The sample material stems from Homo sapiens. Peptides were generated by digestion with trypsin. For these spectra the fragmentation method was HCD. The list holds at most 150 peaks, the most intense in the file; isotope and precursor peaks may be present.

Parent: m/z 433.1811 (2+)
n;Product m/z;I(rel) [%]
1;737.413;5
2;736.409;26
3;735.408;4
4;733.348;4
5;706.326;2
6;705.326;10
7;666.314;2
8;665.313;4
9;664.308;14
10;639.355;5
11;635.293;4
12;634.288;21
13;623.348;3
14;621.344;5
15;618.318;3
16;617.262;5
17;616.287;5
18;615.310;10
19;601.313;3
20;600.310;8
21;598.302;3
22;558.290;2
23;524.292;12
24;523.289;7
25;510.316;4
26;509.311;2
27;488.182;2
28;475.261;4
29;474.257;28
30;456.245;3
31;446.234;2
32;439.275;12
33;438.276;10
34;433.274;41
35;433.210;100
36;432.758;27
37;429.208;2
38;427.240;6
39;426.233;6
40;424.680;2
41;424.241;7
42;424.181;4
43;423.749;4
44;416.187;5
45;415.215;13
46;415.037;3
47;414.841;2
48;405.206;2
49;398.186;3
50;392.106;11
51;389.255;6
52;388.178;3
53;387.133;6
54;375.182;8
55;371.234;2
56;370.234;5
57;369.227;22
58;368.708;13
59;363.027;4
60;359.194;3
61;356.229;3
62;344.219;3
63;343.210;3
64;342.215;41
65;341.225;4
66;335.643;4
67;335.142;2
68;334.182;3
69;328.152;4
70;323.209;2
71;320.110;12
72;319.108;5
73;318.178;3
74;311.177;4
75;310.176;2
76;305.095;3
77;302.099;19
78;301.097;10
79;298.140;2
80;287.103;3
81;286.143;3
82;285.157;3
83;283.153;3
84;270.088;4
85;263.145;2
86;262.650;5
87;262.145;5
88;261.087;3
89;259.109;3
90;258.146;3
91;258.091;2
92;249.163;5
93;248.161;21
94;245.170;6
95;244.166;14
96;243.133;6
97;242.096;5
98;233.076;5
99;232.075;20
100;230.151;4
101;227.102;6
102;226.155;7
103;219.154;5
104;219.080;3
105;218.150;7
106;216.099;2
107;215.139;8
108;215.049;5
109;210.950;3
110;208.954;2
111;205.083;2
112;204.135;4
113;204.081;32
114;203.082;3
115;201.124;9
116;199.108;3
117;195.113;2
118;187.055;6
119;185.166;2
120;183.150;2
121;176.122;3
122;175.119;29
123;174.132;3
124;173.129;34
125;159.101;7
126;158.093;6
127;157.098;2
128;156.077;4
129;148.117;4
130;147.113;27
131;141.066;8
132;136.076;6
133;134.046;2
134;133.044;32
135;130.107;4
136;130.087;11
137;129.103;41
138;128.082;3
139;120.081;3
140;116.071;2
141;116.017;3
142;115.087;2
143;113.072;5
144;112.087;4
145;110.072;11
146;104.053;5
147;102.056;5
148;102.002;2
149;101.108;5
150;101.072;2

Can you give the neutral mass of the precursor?
It comes to 864.348 Da, via (m/z − 1.00728) × 2.

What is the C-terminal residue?
K, lysine.

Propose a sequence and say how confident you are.
C(cam)AC(cam)PETK (very high)

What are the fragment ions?
immonium K at 101.108, immonium E at 102.056, y1-H2O at 129.103, y1-NH3 at 130.087, y1-H2O isotope at 130.107, a1 at 133.044, a1 isotope at 134.046, y1 at 147.113, y1 isotope at 148.117, a2 at 204.081, a2 isotope at 205.083, y2-H2O at 230.151, b2 at 232.075, b2 isotope at 233.076, y2 at 248.161, y2 isotope at 249.163, PET internal at 328.152, y3-H2O at 359.194, C(cam)PE internal at 387.133, b3 at 392.106, precursor-H2O++ at 424.181, precursor-H2O++ isotope at 424.680, y4-H2O at 456.245, y4 at 474.257, y4 isotope at 475.261, C(cam)PET internal at 488.182, y5-NH3 at 617.262, y5 at 634.288, y5 isotope at 635.293, y6 at 705.326, y6 isotope at 706.326

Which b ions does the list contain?
b2 and b3.

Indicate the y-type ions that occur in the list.
y1, y2, y4, y5 and y6.

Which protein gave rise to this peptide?
Cytochrome c oxidase copper chaperone (COX17, Q14061), residues 24 to 30.

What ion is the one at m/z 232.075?
m/z 232.075 is labelled b2, which refers to the first 2 residues (CA), charge 1+.